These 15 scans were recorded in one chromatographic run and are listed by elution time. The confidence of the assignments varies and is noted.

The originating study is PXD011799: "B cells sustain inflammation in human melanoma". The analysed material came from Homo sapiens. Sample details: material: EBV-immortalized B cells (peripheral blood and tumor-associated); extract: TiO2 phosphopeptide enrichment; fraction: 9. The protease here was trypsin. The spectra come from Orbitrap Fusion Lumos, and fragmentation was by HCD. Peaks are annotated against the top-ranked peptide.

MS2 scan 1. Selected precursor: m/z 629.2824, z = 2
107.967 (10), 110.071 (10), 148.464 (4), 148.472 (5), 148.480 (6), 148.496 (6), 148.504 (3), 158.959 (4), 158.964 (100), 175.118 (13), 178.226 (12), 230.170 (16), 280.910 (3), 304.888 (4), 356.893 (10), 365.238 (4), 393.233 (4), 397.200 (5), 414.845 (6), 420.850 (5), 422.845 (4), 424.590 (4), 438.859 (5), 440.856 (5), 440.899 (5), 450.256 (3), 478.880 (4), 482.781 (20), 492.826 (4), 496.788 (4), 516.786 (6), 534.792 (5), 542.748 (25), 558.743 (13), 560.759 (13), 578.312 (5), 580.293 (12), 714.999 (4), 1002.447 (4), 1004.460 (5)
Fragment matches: 110.07 (Imm-H), 175.12 (y1+), 230.17 (cleaved tag), 365.24 (a1+), 393.23 (b1+), 450.26 (b2+), 578.31 (b3+), 580.29 (precursor-H3PO4++)
Call: [TMT6plex]-YGQHGSGS[Phospho]R - 0.45; else [TMT6plex]-YGQHGS[Phospho]GSR - 0.45
The site of the modification is ambiguous.

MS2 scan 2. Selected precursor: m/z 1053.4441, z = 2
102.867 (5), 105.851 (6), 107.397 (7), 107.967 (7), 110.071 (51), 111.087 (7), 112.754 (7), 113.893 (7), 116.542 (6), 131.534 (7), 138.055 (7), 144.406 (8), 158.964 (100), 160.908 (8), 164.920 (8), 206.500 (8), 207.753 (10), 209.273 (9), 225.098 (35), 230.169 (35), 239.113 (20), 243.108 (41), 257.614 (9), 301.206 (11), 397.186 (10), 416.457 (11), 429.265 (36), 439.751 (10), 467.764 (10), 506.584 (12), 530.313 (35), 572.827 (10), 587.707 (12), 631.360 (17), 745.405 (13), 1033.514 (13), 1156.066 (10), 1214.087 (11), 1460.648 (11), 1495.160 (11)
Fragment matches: 110.07 (Imm-H), 225.10 (y2-H2O+), 230.17 (cleaved tag), 243.11 (y2+), 301.21 (b1+), 429.27 (b2+), 530.31 (b3+), 631.36 (b4+), 745.41 (b5+), 1033.51 (b8+)
Call: [TMT6plex]-AQTTNSNSSSSS[Phospho]DVSTHS - 0.20; else [TMT6plex]-AQTTNSNSSS[Phospho]SSDVSTHS - 0.20; else [TMT6plex]-AQTTNSNSSSS[Phospho]SDVSTHS - 0.15; else [TMT6plex]-AQTTNSNSS[Phospho]SSSDVSTHS - 0.10
The site of the modification is ambiguous.

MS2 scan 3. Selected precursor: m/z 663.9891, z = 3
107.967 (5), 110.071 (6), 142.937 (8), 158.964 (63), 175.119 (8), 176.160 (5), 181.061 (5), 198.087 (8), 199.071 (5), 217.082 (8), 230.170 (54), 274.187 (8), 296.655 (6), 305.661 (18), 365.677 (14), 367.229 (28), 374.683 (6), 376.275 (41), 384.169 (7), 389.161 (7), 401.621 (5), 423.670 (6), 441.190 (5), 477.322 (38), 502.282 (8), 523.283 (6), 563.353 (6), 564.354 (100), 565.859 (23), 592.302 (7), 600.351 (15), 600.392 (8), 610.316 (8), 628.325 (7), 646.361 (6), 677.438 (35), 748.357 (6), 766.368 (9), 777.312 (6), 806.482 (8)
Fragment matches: 110.07 (Imm-H), 199.07 (int. SE-H2O), 217.08 (int. SE), 230.17 (cleaved tag), 305.66 (b4-H3PO4++), 367.23 (b1+), 376.28 (y1+), 389.16 (b5-H2O++), 477.32 (y2+), 523.28 (b3-H3PO4+), 564.35 (y3+), 610.32 (b4-H3PO4+), 677.44 (y4+), 777.31 (b5-H2O+), 806.48 (y5+)
Call: [TMT6plex]-HSS[Phospho]SSSQSSEISTK[TMT6plex] - 0.35; else [TMT6plex]-HS[Phospho]SSSSQSSEISTK[TMT6plex] - 0.25; else [TMT6plex]-HSSS[Phospho]SSQSSEISTK[TMT6plex] - 0.15; else [TMT6plex]-HSSSS[Phospho]SQSSEISTK[TMT6plex] - 0.15
The site of the modification is ambiguous.

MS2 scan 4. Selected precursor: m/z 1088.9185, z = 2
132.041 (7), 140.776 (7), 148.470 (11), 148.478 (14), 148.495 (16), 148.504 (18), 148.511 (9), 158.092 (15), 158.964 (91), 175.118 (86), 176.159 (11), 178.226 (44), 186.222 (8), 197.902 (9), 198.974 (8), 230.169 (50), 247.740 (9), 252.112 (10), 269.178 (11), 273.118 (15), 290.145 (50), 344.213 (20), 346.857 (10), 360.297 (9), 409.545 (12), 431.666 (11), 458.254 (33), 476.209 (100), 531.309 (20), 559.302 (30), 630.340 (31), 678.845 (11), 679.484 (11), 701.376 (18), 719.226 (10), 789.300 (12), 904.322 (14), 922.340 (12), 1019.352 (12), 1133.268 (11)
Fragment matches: 158.09 (y1-NH3+), 175.12 (y1+), 230.17 (cleaved tag), 273.12 (y2-NH3+), 290.15 (y2+), 344.21 (b1+), 458.25 (b2+), 476.21 (y4+), 531.31 (a3+), 559.30 (b3+), 630.34 (b4+), 701.38 (b5+), 789.30 (y7-H3PO4+), 904.32 (y8-H3PO4+), 1019.35 (y9-H3PO4+)
Call: [TMT6plex]-NNTAAETEDDES[Phospho]DGEDR - 0.95

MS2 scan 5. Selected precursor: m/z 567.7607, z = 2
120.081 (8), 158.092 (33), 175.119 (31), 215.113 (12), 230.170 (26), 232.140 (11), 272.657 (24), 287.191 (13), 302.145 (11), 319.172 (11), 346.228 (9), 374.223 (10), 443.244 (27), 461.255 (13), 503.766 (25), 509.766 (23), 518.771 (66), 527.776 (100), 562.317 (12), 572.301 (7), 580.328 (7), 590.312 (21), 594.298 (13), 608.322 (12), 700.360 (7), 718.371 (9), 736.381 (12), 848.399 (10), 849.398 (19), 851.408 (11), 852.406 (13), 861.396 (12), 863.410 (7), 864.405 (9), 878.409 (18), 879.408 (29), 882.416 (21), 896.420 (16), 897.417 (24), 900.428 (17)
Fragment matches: 120.08 (Imm-F), 158.09 (y1-NH3+), 175.12 (y1+), 215.11 (y2-NH3+), 230.17 (cleaved tag), 232.14 (y2+), 287.19 (b1+), 302.15 (y3-NH3+), 319.17 (y3+), 346.23 (a2+), 374.22 (b2+), 443.24 (b3-H3PO4+), 518.77 (precursor-H3PO4++), 590.31 (b4-H3PO4+), 594.30 (y5+), 718.37 (b5-H3PO4+)
Call: [TMT6plex]-GSS[Phospho]FQSGR - 0.98

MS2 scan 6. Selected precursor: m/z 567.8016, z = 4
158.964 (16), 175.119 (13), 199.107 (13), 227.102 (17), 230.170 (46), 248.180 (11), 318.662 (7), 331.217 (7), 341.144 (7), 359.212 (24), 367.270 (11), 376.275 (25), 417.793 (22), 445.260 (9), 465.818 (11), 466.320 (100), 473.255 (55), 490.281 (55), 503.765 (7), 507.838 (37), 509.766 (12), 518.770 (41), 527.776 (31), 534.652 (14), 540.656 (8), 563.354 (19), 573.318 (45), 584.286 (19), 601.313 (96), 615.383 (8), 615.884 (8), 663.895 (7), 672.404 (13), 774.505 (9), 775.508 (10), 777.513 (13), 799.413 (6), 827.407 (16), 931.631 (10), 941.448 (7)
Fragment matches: 199.11 (int. PT), 227.10 (int. PE), 230.17 (cleaved tag), 331.22 (a1+), 341.14 (int. PEN), 359.21 (b1+), 367.27 (y2++), 376.28 (y1+), 417.79 (y3++), 445.26 (a2+), 466.32 (y4++), 473.26 (b2+), 507.84 (y5-H3PO4++), 573.32 (a3+), 584.29 (b3-NH3+), 601.31 (b3+), 615.38 (y7-H3PO4++), 615.88 (y7-H3PO4++ isotope), 672.40 (y8-H3PO4++), 799.41 (a5+), 827.41 (b5+), 931.63 (y4+), 941.45 (b6+)
Call: [TMT6plex]-ENQPENSQT[Phospho]PTK[TMT6plex]K[TMT6plex] - 0.95

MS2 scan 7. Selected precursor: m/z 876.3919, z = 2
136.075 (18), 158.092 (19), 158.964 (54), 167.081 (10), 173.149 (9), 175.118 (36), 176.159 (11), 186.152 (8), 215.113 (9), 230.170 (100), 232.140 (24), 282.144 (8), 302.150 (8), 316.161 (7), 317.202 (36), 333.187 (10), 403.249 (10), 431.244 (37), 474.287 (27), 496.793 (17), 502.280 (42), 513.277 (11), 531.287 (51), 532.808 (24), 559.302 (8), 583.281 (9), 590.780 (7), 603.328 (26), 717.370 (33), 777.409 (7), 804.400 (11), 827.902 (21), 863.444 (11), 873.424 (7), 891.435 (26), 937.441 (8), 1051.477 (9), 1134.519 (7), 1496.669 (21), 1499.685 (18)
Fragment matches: 136.08 (Imm-Y), 158.09 (y1-NH3+), 175.12 (y1+), 215.11 (y2-NH3+), 230.17 (cleaved tag), 232.14 (y2+), 316.16 (y3-NH3+), 317.20 (b1+), 333.19 (y3+), 403.25 (a2+), 431.24 (b2+), 474.29 (a3+), 502.28 (b3+), 513.28 (y5-H2O+), 531.29 (y5+), 603.33 (b4+), 717.37 (b5+), 804.40 (b6+), 863.44 (a7+), 873.42 (b7-H2O+), 891.44 (b7+), 937.44 (y9-H3PO4+), 1051.48 (y10-H3PO4+)
Call: [TMT6plex]-SNATNSSYS[Phospho]PTTGR - 0.98

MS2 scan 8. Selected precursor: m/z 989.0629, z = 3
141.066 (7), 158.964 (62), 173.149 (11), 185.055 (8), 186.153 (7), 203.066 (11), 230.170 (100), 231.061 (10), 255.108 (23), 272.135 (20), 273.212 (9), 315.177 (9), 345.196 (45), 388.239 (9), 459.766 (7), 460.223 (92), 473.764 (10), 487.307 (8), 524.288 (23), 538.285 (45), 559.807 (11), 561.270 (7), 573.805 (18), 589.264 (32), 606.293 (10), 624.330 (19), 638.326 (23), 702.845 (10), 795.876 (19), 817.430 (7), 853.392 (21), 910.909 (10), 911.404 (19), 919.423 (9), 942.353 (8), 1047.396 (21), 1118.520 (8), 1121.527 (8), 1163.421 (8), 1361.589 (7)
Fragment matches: 203.07 (y2-H2O+), 230.17 (cleaved tag), 231.06 (int. DD), 272.14 (int. DR), 345.20 (b1+), 460.22 (b2+), 473.76 (b4++), 487.31 (int. EK[TMT6plex]), 538.29 (b5++), 561.27 (a3+), 573.81 (b6++), 589.26 (b3+), 638.33 (b7++), 702.85 (b8++), 795.88 (b10++), 853.39 (b11++), 910.91 (b12++), 911.40 (b12++ isotope), 1047.40 (y10-H3PO4+)
Call: [TMT6plex]-DDEK[TMT6plex]EAEEGEDDRDS[Phospho]ANGEDDS - 0.95; else [TMT6plex]-DDEK[TMT6plex]EAEEGEDDRDSANGEDDS[Phospho] - 0.05
The site of the modification is ambiguous.

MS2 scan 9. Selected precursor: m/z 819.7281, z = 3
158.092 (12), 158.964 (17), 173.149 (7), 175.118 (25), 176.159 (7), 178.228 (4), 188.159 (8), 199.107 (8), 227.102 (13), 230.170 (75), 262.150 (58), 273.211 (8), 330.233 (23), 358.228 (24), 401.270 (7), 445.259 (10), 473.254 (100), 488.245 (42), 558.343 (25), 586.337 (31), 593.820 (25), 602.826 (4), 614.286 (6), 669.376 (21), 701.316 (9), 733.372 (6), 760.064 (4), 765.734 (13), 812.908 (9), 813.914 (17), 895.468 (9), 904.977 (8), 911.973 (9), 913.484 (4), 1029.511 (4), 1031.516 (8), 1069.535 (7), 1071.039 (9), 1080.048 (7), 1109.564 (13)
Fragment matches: 158.09 (y1-NH3+), 175.12 (y1+), 199.11 (int. PE-CO), 227.10 (int. PE), 230.17 (cleaved tag), 262.15 (y2+), 330.23 (a1+), 358.23 (b1+), 445.26 (a2+), 473.25 (b2+), 488.25 (y4+), 558.34 (a3+), 586.34 (b3+), 593.82 (y9-H3PO4++), 614.29 (y6-H3PO4+), 669.38 (b4-CH4SO+), 701.32 (y7-H3PO4+), 733.37 (b4+), 813.91 (y13-H3PO4++), 895.47 (b6-CH4SO+), 1109.56 (b8-CH4SO+)
Call: [TMT6plex]-QDIM[Oxidation]PEVDK[TMT6plex]QSGS[Phospho]PESR - 0.95

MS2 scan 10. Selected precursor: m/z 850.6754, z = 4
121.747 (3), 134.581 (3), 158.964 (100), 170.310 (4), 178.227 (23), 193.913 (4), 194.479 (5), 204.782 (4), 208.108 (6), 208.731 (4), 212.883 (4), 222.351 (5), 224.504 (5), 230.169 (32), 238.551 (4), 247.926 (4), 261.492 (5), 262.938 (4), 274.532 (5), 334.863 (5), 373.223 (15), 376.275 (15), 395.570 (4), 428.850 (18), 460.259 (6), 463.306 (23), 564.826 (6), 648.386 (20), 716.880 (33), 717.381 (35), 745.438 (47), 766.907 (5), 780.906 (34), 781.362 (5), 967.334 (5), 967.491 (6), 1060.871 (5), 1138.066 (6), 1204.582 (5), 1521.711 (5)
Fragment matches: 230.17 (cleaved tag), 373.22 (y5++), 376.28 (y1+), 460.26 (b2+), 463.31 (y2+), 648.39 (y4+), 716.88 (b8++), 717.38 (b8++ isotope), 745.44 (y5+), 780.91 (b9++)
Call: [TMT6plex]-TEIK[TMT6plex]EEEDQPSTSATQSS[Phospho]PAPGQSK[TMT6plex] - 0.50; else [TMT6plex]-TEIK[TMT6plex]EEEDQPSTSATQS[Phospho]SPAPGQSK[TMT6plex] - 0.10; else [TMT6plex]-TEIK[TMT6plex]EEEDQPSTS[Phospho]ATQSSPAPGQSK[TMT6plex] - 0.10; else [TMT6plex]-TEIK[TMT6plex]EEEDQPS[Phospho]TSATQSSPAPGQSK[TMT6plex] - 0.05
The site of the modification is ambiguous.

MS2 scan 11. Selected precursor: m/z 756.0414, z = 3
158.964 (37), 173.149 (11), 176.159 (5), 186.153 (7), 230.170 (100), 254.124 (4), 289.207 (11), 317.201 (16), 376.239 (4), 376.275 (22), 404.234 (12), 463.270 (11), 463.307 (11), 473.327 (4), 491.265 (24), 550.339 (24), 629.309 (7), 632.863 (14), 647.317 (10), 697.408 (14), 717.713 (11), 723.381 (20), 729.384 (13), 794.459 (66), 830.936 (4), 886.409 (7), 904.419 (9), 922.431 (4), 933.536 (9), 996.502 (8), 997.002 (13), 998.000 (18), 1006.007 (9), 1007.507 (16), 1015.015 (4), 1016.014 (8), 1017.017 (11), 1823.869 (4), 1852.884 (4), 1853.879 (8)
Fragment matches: 230.17 (cleaved tag), 289.21 (a1+), 317.20 (b1+), 376.24 (a2+), 376.28 (y1+), 404.23 (b2+), 463.27 (a3+), 463.31 (y2+), 491.27 (b3+), 550.34 (y3+), 632.86 (y9++), 647.32 (b5-H3PO4+), 697.41 (y4+), 723.38 (precursor-H3PO4+++), 794.46 (y5+), 904.42 (b7-H3PO4+), 933.54 (y6-NH3+)
Call: [TMT6plex]-SSSS[Phospho]SQESLNRPFSSK[TMT6plex] - 0.50; else [TMT6plex]-SSSSS[Phospho]QESLNRPFSSK[TMT6plex] - 0.40; else [TMT6plex]-SSSSSQES[Phospho]LNRPFSSK[TMT6plex] - 0.05
The site of the modification is ambiguous.

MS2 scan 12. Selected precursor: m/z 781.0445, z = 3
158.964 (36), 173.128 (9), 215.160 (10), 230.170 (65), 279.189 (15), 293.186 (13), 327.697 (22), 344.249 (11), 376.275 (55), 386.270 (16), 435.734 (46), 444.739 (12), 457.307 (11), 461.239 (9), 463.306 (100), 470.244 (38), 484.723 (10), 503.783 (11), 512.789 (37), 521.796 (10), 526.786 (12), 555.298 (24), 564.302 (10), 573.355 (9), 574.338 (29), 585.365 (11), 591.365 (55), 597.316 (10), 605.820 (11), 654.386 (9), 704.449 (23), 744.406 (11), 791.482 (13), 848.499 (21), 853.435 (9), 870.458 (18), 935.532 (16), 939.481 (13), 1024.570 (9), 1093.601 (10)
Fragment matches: 230.17 (cleaved tag), 293.19 (b3++), 327.70 (b4-H3PO4++), 376.28 (y1+), 386.27 (b1+), 435.73 (b6-H3PO4++), 457.31 (b2+), 463.31 (y2+), 484.72 (b6++), 573.36 (y3-H2O+), 574.34 (y3-NH3+), 585.37 (b3+), 591.37 (y3+), 654.39 (b4-H3PO4+), 704.45 (y4+), 791.48 (y5+), 848.50 (y6+), 870.46 (b6-H3PO4+), 935.53 (y7+), 1093.60 (y9+)
Call: [TMT6plex]-RAQS[Phospho]TDS[Phospho]LGTSGSLQSK[TMT6plex] - 0.60; else [TMT6plex]-RAQS[Phospho]TDSLGT[Phospho]SGSLQSK[TMT6plex] - 0.35
The site of the modification is ambiguous.

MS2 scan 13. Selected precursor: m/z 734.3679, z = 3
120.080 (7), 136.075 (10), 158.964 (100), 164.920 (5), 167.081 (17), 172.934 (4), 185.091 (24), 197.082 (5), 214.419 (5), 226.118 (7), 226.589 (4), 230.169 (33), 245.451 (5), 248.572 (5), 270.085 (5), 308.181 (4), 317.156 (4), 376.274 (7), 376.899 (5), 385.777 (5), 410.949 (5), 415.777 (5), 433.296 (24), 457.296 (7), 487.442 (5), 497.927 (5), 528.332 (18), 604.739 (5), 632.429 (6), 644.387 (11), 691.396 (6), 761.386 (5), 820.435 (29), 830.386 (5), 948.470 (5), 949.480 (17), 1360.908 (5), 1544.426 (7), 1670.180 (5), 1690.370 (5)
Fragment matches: 136.08 (Imm-Y), 230.17 (cleaved tag), 376.27 (y1+), 433.30 (y2+), 457.30 (b2+), 528.33 (b3+), 644.39 (y4+), 691.40 (b4+), 820.44 (b5+), 949.48 (b6+)
Call: [TMT6plex]-VQAYEEPSVASS[Phospho]PNGK[TMT6plex] - 0.70; else [TMT6plex]-VQAYEEPSVAS[Phospho]SPNGK[TMT6plex] - 0.15; else [TMT6plex]-VQAYEEPS[Phospho]VASSPNGK[TMT6plex] - 0.10
The site of the modification is ambiguous.

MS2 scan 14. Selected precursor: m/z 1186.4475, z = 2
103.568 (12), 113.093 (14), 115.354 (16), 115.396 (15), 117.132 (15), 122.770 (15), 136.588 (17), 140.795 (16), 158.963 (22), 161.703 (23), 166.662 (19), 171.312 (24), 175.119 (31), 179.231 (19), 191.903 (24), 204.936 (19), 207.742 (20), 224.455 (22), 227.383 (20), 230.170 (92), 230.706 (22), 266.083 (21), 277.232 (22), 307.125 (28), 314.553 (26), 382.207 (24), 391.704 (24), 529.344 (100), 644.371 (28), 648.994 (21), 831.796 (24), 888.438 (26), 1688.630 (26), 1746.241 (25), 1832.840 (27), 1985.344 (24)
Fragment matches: 175.12 (y1+), 230.17 (cleaved tag), 529.34 (y4+), 644.37 (y5+), 888.44 (y7+)
Call: [TMT6plex]-TSS[Phospho]DDES[Phospho]EEDEDDLLQR - 0.25; else [TMT6plex]-TS[Phospho]SDDES[Phospho]EEDEDDLLQR - 0.25; else [TMT6plex]-TS[Phospho]S[Phospho]DDESEEDEDDLLQR - 0.15; else [TMT6plex]-T[Phospho]SSDDES[Phospho]EEDEDDLLQR - 0.10
The site of the modification is ambiguous.

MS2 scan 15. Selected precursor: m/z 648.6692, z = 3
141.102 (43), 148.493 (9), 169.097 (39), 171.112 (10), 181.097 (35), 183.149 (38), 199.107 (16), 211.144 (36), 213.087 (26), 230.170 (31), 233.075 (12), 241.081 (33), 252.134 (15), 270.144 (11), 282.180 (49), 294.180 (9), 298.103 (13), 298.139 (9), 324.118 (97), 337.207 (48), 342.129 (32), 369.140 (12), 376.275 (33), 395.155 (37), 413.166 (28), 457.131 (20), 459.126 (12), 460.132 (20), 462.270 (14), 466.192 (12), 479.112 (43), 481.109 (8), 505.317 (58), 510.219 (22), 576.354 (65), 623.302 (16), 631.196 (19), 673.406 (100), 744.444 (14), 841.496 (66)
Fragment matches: 141.10 (int. AP-CO), 169.10 (int. AP), 171.11 (int. PT-CO), 181.10 (int. PT-H2O), 183.15 (int. PL-CO), 199.11 (int. PT), 211.14 (int. PL), 230.17 (cleaved tag), 241.08 (b2-H3PO4+), 252.13 (int. TAP-H2O), 270.14 (int. TAP), 282.18 (int. APL), 298.14 (int. PAE), 337.21 (y4++), 342.13 (b3-H3PO4+), 376.28 (y1+), 413.17 (b4-H3PO4+), 505.32 (y2+), 510.22 (b5-H3PO4+), 576.35 (y3+), 623.30 (b6-H3PO4+), 673.41 (y4+), 744.44 (y5+), 841.50 (y6+)
Call: [Acetyl]-S[Phospho]ETAPLAPTIPAPAEK[TMT6plex] - 0.60; else [Acetyl]-SET[Phospho]APLAPTIPAPAEK[TMT6plex] - 0.35
The site of the modification is ambiguous.